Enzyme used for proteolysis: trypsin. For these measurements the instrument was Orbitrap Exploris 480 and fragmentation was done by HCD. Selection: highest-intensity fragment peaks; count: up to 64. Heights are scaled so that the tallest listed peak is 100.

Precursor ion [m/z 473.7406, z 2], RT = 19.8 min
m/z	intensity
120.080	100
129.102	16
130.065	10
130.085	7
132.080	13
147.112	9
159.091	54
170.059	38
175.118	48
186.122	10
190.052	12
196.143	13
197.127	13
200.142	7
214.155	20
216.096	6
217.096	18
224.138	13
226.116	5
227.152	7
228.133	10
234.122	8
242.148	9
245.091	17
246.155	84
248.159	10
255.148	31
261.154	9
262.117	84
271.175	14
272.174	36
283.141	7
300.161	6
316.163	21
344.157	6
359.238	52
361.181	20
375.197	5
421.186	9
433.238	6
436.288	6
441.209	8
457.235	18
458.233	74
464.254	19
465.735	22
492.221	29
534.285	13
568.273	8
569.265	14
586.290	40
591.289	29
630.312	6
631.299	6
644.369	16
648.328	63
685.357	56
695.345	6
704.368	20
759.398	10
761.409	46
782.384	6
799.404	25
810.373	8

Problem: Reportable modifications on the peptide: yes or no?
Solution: No modification to report.

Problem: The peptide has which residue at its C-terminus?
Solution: R (arginine).

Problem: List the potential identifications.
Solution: FNVQPDAR
Match confidence: almost certain

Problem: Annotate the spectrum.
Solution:
- 175.118: y1+
- 246.155: y2+
- 458.233: y4+
- 685.357: y6+
- 799.404: y7+
- 262.117: b2+
- 361.181: b3+
- 586.290: b5+
- 441.209: y4-NH3+
- 568.273: y5-H2O+
- 782.384: y7-NH3+
- 245.091: b2-NH3+
- 344.157: b3-NH3+
- 569.265: b5-NH3+
- 234.122: a2+
- 226.116: int QP
- 228.133: int VQ
- 120.080: Imm-F

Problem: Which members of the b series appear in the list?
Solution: b2, b3 and b5.

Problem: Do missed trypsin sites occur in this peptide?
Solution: No site was missed.